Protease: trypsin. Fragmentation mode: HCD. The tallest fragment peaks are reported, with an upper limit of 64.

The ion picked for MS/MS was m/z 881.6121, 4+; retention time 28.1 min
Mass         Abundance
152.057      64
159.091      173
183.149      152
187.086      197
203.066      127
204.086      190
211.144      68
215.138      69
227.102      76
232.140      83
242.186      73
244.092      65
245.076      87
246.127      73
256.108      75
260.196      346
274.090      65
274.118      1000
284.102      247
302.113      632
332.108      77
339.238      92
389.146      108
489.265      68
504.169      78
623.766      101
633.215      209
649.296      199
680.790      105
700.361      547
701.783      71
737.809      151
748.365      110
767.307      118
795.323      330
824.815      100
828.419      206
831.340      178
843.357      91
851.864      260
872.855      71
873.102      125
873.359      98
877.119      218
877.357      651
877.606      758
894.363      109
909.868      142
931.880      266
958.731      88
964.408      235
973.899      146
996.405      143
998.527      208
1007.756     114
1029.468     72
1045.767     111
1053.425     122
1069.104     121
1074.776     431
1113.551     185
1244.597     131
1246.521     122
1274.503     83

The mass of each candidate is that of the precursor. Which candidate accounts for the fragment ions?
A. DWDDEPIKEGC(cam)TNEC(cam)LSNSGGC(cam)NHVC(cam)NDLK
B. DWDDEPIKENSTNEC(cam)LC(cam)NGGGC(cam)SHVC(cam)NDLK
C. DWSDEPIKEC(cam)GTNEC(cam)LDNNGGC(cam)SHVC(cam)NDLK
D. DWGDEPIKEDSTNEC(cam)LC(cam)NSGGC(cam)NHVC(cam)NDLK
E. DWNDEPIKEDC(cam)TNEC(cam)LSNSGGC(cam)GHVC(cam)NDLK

Result: C, DWSDEPIKEC(cam)GTNEC(cam)LDNNGGC(cam)SHVC(cam)NDLK. Matches (b and y ions) = 8 for A, 9 for B, 23 for C, 8 for D and 7 for E.

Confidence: 0.99
Peak annotations: 159.09 -> Imm-W; 183.15 -> PI-CO internal; 203.07 -> SD internal; 211.14 -> PI internal; 227.10 -> EP internal; 242.19 -> y2-H2O; 244.09 -> NE internal; 245.08 -> DE internal; 260.20 -> y2; 274.12 -> a2; 284.10 -> b2-H2O; 302.11 -> b2; 332.11 -> SDE internal; 339.24 -> PIK internal; 389.15 -> b3; 489.27 -> y4; 504.17 -> b4; 623.77 -> y11^2+; 633.22 -> b5; 649.30 -> y5; 680.79 -> y12^2+; 737.81 -> y13^2+; 748.37 -> y6; 795.32 -> y14^2+; 831.34 -> b14^2+; 843.36 -> b7; 851.86 -> y15^2+; 877.36 -> precursor-NH3^4+; 877.61 -> precursor-NH3^4+ M+1; 894.36 -> y23^3+; 931.88 -> y16^2+; 964.41 -> y25^3+; 996.41 -> y17^2+; 1045.77 -> y27^3+; 1053.43 -> y18^2+; 1074.78 -> y28^3+; 1246.52 -> y11